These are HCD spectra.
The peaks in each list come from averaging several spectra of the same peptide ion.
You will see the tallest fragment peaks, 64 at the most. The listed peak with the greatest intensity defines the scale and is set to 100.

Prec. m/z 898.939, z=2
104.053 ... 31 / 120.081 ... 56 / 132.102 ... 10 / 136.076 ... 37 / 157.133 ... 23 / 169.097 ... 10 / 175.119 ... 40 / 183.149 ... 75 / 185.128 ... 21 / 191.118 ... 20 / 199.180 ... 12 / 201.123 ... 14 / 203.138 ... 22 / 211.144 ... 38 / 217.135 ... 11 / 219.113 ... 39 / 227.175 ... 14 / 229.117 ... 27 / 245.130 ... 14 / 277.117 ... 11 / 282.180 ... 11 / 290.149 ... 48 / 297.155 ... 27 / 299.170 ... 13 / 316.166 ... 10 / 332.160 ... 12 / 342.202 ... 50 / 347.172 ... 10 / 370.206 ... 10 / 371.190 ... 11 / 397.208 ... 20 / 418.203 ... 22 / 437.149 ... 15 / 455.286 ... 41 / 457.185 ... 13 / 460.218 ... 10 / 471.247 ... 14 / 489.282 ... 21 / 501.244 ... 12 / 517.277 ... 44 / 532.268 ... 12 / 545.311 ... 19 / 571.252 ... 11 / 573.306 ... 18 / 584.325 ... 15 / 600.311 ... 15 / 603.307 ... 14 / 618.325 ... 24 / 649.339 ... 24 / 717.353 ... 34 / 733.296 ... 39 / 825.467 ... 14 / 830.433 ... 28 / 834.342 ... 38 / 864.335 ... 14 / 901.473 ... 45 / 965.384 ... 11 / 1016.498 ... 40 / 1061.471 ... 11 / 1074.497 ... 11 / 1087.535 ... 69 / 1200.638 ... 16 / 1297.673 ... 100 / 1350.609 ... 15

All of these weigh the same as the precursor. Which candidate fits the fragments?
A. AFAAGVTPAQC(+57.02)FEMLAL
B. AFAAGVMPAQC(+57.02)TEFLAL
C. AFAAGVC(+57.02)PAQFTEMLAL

Choose A, AFAAGVTPAQC(+57.02)FEMLAL.

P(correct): 99%
Labelled peaks: 132.102: y(1), 203.138: y(2), 219.113: b(2), 290.149: b(3), 418.203: b(5), 517.277: b(6), 618.325: b(7), 1074.497: b(11), 1350.609: b(13), 185.128: y(2)-H2O, 600.311: b(7)-H2O, 191.118: a(2), 489.282: a(6), 297.155: PAQ internal, 299.170: AAGV internal, 316.166: MLA internal, 347.172: FAAG internal, 437.149: C(+57.02)FE internal, 457.185: PAQC(+57.02) internal, 733.296: PAQC(+57.02)FE internal, 104.053: immonium M, 120.081: immonium F